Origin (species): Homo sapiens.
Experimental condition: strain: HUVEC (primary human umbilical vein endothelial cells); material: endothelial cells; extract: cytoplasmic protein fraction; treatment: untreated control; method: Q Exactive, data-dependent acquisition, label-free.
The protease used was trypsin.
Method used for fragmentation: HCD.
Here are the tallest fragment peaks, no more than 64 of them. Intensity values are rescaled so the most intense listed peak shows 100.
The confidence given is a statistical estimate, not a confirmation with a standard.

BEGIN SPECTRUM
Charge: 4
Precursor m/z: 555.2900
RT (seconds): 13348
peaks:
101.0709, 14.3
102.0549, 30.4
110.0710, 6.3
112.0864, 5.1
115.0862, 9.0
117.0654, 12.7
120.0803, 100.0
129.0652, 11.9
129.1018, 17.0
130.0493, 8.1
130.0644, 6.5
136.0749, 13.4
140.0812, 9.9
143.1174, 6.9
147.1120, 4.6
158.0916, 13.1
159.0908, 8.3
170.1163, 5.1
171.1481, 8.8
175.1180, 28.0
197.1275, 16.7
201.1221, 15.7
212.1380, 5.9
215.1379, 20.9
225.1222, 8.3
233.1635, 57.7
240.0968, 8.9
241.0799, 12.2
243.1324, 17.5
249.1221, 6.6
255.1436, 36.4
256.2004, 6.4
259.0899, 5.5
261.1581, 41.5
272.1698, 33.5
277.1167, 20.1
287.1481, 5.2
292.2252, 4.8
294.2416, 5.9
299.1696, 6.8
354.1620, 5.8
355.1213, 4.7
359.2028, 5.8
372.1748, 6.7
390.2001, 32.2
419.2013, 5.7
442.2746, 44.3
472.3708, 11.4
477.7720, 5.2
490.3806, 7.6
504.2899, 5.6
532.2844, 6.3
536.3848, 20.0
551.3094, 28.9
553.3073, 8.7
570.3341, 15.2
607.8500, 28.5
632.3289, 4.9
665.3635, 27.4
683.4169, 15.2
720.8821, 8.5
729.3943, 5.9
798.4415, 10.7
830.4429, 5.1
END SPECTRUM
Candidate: LFELEEQDLFRDIQGLPR
Conf.: fairly high
Molecular formula: C100H156N26O31
Error: -5.4 ppm
Share of listed intensity explained: 74%
Bonds covered: 14 of 17
Taxon: Homo sapiens
Measured neutral mass: 2217.131 Da
Assignments: y_1 (175.12); y_2 (272.17); y_4 (442.27); y_5 (570.33); y_6 (683.42); y_7 (798.44); y_8^2 (477.77); y_9^2 (551.31); y_10^2 (607.85); y_11^2 (665.36); y_12^2 (729.39); b_2 (261.16); b_3 (390.20); b_5 (632.33); y_1-NH3 (158.09); y_2-NH3 (255.14); y_5-NH3 (553.31); y_12-NH3^2 (720.88); a_2 (233.16); internal-EL-CO (215.14); internal-EL-H2O (225.12); internal-EE-H2O (241.08); internal-EL (243.13); internal-FE-CO (249.12); internal-EE (259.09); internal-FE (277.12); internal-IQG (299.17); internal-ELE-H2O (354.16); internal-ELE (372.17); internal-FRD (419.20); internal-DLFR (532.28); Q immonium (101.07); E immonium (102.05); R-NH3 immonium (112.09); F immonium (120.08)